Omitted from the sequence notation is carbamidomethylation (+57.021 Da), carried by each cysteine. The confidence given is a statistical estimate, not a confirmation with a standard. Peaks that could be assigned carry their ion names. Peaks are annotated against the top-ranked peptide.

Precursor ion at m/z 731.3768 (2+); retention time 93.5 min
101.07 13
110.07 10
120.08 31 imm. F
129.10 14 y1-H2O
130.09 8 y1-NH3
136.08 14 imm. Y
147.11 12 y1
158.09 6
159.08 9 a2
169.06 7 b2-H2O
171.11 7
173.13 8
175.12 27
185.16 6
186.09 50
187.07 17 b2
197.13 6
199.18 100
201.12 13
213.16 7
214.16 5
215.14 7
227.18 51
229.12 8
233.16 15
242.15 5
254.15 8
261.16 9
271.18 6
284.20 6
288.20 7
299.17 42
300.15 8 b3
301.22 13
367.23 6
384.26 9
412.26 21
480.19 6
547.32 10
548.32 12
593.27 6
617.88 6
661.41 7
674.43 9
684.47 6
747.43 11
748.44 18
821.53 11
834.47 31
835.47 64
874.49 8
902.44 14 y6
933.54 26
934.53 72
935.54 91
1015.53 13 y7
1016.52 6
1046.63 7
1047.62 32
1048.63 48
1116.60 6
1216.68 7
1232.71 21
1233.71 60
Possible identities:
1. GELFLFW[Dioxidation]NLYK (confidence 35%)

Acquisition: The sample comes from Homo sapiens. The sample: strain: VCaP; material: prostate cancer cell line. Protease used: trypsin. Note that the data were acquired on Q Exactive Plus with HCD fragmentation.